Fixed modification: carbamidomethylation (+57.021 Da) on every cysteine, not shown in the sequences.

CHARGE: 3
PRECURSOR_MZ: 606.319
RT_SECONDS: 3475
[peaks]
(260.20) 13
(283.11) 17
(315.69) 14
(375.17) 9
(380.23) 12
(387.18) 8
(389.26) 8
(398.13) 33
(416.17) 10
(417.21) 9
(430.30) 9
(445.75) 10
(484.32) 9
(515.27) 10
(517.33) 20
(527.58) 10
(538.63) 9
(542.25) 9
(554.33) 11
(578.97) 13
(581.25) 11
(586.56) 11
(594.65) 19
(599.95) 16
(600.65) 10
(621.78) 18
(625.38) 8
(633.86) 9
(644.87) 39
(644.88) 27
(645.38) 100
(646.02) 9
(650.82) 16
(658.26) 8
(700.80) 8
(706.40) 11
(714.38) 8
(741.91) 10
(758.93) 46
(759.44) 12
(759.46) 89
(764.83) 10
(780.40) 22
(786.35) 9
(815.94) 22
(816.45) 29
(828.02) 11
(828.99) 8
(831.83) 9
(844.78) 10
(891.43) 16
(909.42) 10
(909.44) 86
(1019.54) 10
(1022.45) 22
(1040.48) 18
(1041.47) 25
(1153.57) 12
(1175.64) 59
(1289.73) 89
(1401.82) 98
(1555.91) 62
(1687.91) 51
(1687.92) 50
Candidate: EGNDLLREMLESGIIK - very high, 99%
Modifications: none | Calculated monoisotopic mass: 1815.9400 Da | Matched intensity: 49% | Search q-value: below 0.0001 | Order taken from the database: L10-E11, G13-I14, I15-K16
Peak annotations: 260.20 -> y2, 283.11 -> b3-H2O, 380.23 -> y7 2+, 398.13 -> b4-H2O, 430.30 -> y4, 445.75 -> y8 2+, 517.33 -> y5, 600.65 -> precursor-NH3 3+, 644.87 -> y11 2+, 650.82 -> b11 2+, 758.93 -> y13 2+, 759.46 -> y7, 780.40 -> b7-H2O, 815.94 -> y14 2+, 909.44 -> b8-H2O, 1019.54 -> y9, 1040.48 -> b9-H2O, 1041.47 -> b9-NH3, 1153.57 -> b10-H2O, 1175.64 -> y10, 1401.82 -> y12, 1687.91 -> y15

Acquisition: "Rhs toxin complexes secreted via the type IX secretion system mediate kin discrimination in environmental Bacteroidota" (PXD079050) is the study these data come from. The sample under study is from Chryseobacterium nematophagum. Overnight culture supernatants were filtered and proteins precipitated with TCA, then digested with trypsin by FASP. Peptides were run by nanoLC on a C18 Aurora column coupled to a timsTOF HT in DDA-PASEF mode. Conditions of this sample: material: culture supernatant (secreted proteins); genotype: wild type; time: overnight culture; extract: TCA precipitation. The proteins underwent trypsin digestion. The instrument was timsTOF HT.